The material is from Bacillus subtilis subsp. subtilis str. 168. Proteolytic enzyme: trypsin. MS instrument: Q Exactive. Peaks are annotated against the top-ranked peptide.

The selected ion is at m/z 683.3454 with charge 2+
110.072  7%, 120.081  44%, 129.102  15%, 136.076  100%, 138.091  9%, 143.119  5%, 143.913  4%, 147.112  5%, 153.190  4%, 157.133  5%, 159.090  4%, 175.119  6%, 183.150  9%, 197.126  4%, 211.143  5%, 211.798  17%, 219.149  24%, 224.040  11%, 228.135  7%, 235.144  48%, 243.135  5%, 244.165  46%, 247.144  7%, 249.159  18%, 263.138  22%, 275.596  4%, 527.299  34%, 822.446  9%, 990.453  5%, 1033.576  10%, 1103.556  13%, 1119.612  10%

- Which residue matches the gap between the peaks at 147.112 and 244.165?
  A residue mass of 97.053, that of proline (P), matches the observed gap of 97.053.

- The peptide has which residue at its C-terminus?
  It is lysine (K).

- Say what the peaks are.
  147.112 -> y(1) +K, 244.165 -> y(2) +P, 527.299 -> y(4) +PW, 990.453 -> y(8), 1103.556 -> y(9) +L, 263.138 -> b(2) +VY, 129.102 -> y(1)-H2O, 235.144 -> a(2), 228.135 -> internal LN, 120.081 -> imm F, 136.076 -> imm Y, 159.090 -> imm W

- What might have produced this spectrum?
  VYLNFSDPWPK (0.99)

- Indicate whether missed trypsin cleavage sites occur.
  None were missed.

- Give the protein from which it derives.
  tRNA (guanine-N(7)-)-methyltransferase (trmB, O34522), residues 112 to 122.

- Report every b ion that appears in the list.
  b2.